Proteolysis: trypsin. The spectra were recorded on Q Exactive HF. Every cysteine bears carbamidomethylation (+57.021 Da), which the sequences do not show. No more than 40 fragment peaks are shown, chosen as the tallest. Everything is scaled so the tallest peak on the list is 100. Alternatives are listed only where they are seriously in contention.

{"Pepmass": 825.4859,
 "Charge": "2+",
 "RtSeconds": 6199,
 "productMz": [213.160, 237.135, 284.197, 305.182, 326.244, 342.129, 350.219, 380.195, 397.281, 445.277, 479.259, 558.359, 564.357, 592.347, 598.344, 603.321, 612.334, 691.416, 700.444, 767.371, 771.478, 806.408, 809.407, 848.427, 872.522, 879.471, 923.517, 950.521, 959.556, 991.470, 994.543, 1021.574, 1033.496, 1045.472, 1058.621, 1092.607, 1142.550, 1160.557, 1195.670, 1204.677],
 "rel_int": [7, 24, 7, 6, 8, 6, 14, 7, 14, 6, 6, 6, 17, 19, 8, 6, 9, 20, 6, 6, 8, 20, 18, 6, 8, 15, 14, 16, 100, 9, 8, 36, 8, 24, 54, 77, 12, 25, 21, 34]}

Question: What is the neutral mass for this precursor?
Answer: Computed: 1648.957 Da. Method: (m/z − 1.00728) × 2.

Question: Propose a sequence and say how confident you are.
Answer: IVLEHVSTAAAIQAVK
Certainty: 0.99

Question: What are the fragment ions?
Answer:
213.160  b2
237.135  internal HV
326.244  b3
380.195  internal LEH
445.277  y4
479.259  internal VLEH
558.359  y5
592.347  b5
598.344  y12++
691.416  b6
700.444  y7
771.478  y8
872.522  y9
959.556  y10
1021.574  b10
1058.621  y11
1092.607  b11
1195.670  y12

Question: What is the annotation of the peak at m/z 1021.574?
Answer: What appears at m/z 1021.574 is b10, namely the first 10 residues (IVLEHVSTAA), charge 1+.

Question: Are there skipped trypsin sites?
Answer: No.

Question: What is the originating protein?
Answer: dihydroorotase (BN1205_014170, A0A0F7USJ9, Toxoplasma gondii), residues 187 to 202.

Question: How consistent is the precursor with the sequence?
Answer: Calculated m/z: 825.4829; error: +3.7 ppm.